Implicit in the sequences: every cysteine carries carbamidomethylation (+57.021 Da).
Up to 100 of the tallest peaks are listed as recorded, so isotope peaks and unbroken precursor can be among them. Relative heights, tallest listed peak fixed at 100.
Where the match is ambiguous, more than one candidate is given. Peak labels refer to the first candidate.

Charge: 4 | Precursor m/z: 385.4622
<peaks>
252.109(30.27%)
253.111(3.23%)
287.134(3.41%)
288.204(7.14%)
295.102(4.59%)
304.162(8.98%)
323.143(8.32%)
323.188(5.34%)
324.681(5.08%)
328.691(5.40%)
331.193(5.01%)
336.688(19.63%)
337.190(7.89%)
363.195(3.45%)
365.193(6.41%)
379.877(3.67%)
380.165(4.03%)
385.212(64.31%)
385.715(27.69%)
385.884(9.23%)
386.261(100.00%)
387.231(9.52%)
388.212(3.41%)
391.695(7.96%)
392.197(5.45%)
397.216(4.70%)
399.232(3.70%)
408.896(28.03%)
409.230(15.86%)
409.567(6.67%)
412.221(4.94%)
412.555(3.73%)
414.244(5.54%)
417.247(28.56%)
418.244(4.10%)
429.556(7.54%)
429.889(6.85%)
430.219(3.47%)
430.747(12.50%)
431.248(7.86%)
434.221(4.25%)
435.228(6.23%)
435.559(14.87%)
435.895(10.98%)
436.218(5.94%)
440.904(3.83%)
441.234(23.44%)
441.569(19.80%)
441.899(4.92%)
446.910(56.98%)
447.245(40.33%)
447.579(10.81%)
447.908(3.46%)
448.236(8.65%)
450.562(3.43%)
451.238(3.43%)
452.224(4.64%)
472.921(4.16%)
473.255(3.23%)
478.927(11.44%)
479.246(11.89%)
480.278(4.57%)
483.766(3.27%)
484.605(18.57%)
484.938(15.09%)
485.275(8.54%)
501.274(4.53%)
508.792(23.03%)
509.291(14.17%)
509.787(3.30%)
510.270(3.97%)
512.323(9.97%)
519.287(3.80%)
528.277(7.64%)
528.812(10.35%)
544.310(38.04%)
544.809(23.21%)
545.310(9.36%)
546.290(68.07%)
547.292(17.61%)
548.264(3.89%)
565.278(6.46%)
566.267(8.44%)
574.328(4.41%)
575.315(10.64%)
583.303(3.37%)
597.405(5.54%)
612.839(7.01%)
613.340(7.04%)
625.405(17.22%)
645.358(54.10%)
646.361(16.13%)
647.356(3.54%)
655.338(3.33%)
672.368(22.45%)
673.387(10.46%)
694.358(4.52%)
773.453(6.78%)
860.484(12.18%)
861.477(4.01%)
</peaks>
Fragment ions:
y2 +ER: 304.162
y3 +I: 417.247
y4 +E: 546.290
y5 +V: 645.358
y6 +K: 773.453
y6(2+): 387.231
y7 +S: 860.484
y7(2+): 430.747
y8(2+) +V: 480.278
y9(2+) +G: 508.792
y10(2+) +A: 544.310
y11(2+) +H: 612.839
y11(3+): 408.896
y12(3+) +N: 446.910
y13(3+) +L: 484.605
b4: 452.224
y2-NH3: 287.134
y3-H2O: 399.232
y4-H2O: 528.277
NH internal: 252.109
LNH internal: 365.193
NH internal isotope: 253.111
y11(3+) isotope: 409.230
y11(3+) 2nd isotope: 409.567
y7(2+) isotope: 431.248
y12(3+) isotope: 447.245
y12(3+) 2nd isotope: 447.579
y13(3+) isotope: 484.938
y13(3+) 2nd isotope: 485.275
y9(2+) isotope: 509.291
y10(2+) isotope: 544.809
y10(2+) 2nd isotope: 545.310
y4 isotope: 547.292
y11(2+) isotope: 613.340
y5 isotope: 646.361
Top hit: SLNHAGVSKVEIER (prob. 99%)
PTMs: none
Monoisotopic mass: 1537.8213 Da
Error: -1.0 ppm
Explained intensity: 50%
Bonds covered: 12 of 13
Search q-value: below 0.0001
Source protein: Small ribosomal subunit protein uS3 (rpsC, Q1D769)
Residues: 45-58

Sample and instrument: Sample organism: Myxococcus xanthus DK 1622. Experimental condition: strain: DK1622 background; material: cells. Digestion protease: trypsin. The spectra come from Orbitrap Exploris 480, and fragmentation was by HCD.